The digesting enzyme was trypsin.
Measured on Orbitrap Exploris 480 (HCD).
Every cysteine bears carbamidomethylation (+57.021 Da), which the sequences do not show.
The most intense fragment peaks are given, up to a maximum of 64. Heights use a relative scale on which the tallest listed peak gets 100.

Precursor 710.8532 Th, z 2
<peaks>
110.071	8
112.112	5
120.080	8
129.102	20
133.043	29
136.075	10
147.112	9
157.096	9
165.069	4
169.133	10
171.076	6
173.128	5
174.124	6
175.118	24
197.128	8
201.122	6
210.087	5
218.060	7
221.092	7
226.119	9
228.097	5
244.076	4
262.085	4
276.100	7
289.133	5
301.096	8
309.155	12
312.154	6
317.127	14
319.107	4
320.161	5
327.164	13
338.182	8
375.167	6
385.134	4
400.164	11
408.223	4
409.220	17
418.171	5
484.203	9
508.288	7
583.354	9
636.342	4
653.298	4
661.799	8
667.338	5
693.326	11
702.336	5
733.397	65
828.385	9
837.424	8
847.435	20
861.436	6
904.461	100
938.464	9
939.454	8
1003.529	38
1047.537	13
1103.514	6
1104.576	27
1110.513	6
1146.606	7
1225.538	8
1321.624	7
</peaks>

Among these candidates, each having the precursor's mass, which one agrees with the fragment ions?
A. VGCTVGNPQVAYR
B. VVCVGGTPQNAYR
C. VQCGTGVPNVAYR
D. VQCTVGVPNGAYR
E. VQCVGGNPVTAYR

Answer: A
For the b and y ions, the match counts are 14 for A, 4 for B, 6 for C, 4 for D and 4 for E.

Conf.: very strong
Peaks accounted for: {"a2": 129.102, "imm(C(cam))": 133.043, "imm(Y)": 136.075, "b2": 157.096, "internal-TV-28": 173.128, "y1": 175.118, "internal-TV": 201.122, "internal-GC": 218.060, "internal-PQ": 226.119, "internal-CT-18": 244.076, "internal-CT": 262.085, "a3": 289.133, "internal-GCT-18": 301.096, "b3": 317.127, "internal-GCT": 319.107, "y2": 338.182, "b4-18": 400.164, "y3": 409.220, "b4": 418.171, "y4": 508.288, "y5": 636.342, "p-17^2": 702.336, "y6": 733.397, "y7": 847.435, "y8": 904.461, "y9": 1003.529, "y10": 1104.576, "y12": 1321.624}